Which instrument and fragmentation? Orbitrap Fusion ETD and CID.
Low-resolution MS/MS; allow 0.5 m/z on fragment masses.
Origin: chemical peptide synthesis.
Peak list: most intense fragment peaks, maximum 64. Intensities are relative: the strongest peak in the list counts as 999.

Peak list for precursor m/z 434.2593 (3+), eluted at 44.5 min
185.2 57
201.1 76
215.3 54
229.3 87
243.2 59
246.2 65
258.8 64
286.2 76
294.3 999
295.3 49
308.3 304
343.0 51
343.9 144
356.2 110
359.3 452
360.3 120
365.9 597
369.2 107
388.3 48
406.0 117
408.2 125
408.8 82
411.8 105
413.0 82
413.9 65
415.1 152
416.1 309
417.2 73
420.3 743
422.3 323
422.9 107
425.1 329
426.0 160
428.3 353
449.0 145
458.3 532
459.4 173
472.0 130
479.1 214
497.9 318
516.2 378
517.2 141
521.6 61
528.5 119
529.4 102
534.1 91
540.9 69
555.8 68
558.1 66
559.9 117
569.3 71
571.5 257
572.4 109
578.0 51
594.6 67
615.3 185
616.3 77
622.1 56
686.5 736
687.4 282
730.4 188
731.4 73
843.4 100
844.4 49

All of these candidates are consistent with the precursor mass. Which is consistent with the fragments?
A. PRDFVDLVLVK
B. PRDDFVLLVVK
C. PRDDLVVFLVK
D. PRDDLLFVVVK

The answer is A, PRDFVDLVLVK.

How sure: near certain
Marked peaks: 185.2 [b3 2+], 246.2 [y2], 258.8 [b4 2+], 286.2 [y5 2+], 308.3 [b5 2+], 343.9 [y6 2+], 359.3 [y3], 360.3 [y3 13C], 365.9 [b6 2+], 369.2 [b3], 422.3 [b7 2+], 428.3 [p-H2O 3+], 458.3 [y4], 459.4 [y4 13C], 472.0 [b8 2+], 516.2 [b4], 517.2 [b4 13C], 528.5 [b9 2+], 571.5 [y5], 572.4 [y5 13C], 578.0 [b10 2+], 615.3 [b5], 616.3 [b5 13C], 686.5 [y6], 687.4 [y6 13C], 730.4 [b6], 731.4 [b6 13C], 843.4 [b7], 844.4 [b7 13C]